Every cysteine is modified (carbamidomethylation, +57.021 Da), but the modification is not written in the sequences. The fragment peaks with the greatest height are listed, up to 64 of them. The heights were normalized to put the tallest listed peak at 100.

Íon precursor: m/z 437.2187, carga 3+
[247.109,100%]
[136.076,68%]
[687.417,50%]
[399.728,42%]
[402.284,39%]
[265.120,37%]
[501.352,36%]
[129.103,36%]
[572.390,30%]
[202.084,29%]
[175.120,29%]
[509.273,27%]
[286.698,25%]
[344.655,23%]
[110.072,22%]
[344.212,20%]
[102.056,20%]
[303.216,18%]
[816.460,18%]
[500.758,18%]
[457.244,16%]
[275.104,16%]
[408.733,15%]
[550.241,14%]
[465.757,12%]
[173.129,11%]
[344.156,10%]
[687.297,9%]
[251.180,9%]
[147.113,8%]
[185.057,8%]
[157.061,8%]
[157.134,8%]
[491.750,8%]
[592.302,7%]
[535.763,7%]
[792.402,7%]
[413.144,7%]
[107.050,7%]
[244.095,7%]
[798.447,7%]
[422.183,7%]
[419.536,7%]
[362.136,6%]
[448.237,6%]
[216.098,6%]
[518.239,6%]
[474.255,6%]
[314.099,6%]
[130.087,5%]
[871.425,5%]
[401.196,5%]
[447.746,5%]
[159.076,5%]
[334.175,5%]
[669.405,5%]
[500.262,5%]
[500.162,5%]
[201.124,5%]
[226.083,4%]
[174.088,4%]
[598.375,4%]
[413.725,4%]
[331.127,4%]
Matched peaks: {"136.076": "immonium Y", "687.417": "y6", "399.728": "y7-18^2+", "402.284": "y3", "265.120": "a2", "501.352": "y4", "572.390": "y5", "202.084": "int. SN", "175.120": "y1", "509.273": "y9^2+", "286.698": "y5^2+", "344.212": "y6^2+", "102.056": "a1", "303.216": "y2", "816.460": "y7", "500.758": "y9-17^2+", "457.244": "y8-17^2+", "275.104": "b2-18", "408.733": "y7^2+", "465.757": "y8^2+", "251.180": "y4^2+", "244.095": "int. NE", "798.447": "y7-18", "362.136": "b3-18", "216.098": "int. NE-28", "500.262": "y9-18^2+", "226.083": "int. NE-18", "174.088": "int. SN-28", "331.127": "int. SNE"}
Top hit: EYSNEN(deam)AVVKR
ID confidence: 99%
Mods: deamidation on N6; Calculated monoisotopic mass: 1308.6310 Da; Precursor mass error: +2.5 ppm; Intensity explained: 61%; Backbone bonds with an ion: 9 of 10; Protein: Receptor-interacting serine/threonine-protein kinase 1 (RIPK1, Q13546); Protein positions: 307-317; Protein's organism: Homo sapiens

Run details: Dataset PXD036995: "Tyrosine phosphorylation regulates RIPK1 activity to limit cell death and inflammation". The sample analysed here came from Homo sapiens. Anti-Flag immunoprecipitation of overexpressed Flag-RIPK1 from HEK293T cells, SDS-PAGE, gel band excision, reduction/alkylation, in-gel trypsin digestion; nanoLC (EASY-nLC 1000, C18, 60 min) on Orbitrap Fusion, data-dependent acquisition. Peptides were generated by digestion with trypsin. Spectra from Orbitrap Fusion, fragmentation method HCD.